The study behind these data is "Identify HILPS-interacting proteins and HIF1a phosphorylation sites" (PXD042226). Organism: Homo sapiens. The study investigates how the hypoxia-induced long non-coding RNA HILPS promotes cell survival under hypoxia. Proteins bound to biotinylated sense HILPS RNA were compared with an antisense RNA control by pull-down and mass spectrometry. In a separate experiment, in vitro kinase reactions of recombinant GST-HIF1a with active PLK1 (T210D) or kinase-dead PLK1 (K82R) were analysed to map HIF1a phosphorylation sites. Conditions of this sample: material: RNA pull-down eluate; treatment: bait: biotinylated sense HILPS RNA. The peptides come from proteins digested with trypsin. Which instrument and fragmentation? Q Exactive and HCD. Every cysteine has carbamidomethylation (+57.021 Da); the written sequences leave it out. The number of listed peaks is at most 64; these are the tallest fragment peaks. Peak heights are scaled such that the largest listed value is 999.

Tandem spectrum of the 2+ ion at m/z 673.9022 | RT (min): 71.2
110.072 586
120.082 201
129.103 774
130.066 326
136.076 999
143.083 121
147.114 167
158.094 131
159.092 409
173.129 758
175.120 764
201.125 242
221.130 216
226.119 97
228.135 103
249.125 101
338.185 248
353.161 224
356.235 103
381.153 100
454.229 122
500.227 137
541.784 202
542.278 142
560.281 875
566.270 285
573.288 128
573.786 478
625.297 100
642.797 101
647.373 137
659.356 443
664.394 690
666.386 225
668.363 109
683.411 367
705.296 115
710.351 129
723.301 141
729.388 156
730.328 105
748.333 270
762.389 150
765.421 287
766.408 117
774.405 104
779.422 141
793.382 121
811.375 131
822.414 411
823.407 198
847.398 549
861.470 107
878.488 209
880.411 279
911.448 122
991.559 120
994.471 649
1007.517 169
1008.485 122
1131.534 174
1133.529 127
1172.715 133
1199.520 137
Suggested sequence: KNILVDYGLRR
Reliability: 99%
Chemical formula: C60H103N19O16
Calculated mass: 1345.7830 Da
Share of listed intensity explained: 25%
Backbone bonds with an ion: 5 of 10
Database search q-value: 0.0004
Protein match: Acetyl-CoA carboxylase 2 (ACACB, O00763)
Location: 1450-1460
Protein's organism: Homo sapiens
Observed mass: 1345.790 Da
Stretches of unproven order: K1-I3, Y7-R10
Annotation: y1 at 175.12, y5 at 664.39, y6 at 779.42, y7 at 878.49, y8 at 991.56, b3 at 356.24, b6 at 683.41, y1-NH3 at 158.09, y5-NH3 at 647.37, y6-NH3 at 762.39, y7-NH3 at 861.47, b2-NH3 at 226.12, b6-NH3 at 666.39, imm. Y at 136.08